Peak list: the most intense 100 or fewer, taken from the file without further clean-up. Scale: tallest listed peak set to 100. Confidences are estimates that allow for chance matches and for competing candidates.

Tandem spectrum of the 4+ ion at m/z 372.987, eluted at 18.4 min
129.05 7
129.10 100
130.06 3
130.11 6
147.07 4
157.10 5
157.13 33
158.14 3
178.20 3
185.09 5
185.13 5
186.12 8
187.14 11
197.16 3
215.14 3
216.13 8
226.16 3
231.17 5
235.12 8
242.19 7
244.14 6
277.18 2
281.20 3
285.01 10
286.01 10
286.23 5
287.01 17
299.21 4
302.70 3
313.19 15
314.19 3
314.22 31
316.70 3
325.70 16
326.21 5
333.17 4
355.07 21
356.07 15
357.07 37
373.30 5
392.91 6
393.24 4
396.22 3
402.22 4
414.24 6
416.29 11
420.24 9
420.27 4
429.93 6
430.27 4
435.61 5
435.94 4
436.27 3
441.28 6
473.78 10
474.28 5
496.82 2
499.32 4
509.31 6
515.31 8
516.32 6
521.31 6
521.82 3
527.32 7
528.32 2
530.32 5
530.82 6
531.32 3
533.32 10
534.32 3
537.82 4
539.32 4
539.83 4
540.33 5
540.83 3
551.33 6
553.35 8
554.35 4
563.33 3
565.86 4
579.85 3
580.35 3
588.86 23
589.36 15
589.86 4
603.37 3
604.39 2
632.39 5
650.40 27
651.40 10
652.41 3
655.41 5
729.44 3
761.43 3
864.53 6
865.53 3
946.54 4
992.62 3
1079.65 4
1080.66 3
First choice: ALKPSKTIPHGKLV, 0.99
Mods: none; Formula: C69H121N19O17; Calculated mass: 1487.9188 Da; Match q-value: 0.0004; From protein: Aldehyde oxidase (LOC112282929, A0A2K1KK97); Protein positions: 1350-1363; Taxon: Physcomitrium patens; Observed mass: 1487.919 Da; Order not fixed by the main ion series: A1-L2, T7-I8, G11-K12, L13-V14
Ions assigned: 231.17 y2 +LV; 416.29 y4 +GK; 553.35 y5 +H; 277.18 y5(2+); 650.40 y6 +P; 325.70 y6(2+); 864.53 y8 +TI; 992.62 y9 +K; 496.82 y9(2+); 1079.65 y10 +S; 540.33 y10(2+); 588.86 y11(2+) +P; 392.91 y11(3+); 435.61 y12(3+) +K; 185.13 b2 +AL; 420.27 b8(2+); 579.85 y11-H2O(2+); 157.13 a2; 299.21 int GKL; 313.19 int KPS; 414.24 int PSKT; 420.24 int PHGK; 430.27 int SKTI; 441.28 int KPSK; 527.32 int PSKTI; 533.32 int PHGKL; 158.14 a2 M+1; 314.19 int KPS M+1; 326.21 y6(2+) M+1; 393.24 y11(3+) M+1; 435.94 y12(3+) M+1; 436.27 y12(3+) M+2; 528.32 int PSKTI M+1; 534.32 int PHGKL M+1; 540.83 y10(2+) M+1; 554.35 y5 M+1; 580.35 y11-H2O(2+) M+1; 589.36 y11(2+) M+1; 589.86 y11(2+) M+2; 651.40 y6 M+1; 652.41 y6 M+2; 865.53 y8 M+1; 1080.66 y10 M+1

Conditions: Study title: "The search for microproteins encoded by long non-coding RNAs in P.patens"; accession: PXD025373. Sample from Physcomitrium patens. Recorded for this sample: material: gametophore; extract: endogenous peptides. Keep in mind that nobody digested this sample with a protease before measuring it. The fragmentation method was HCD, and the measurements were made on Q Exactive HF.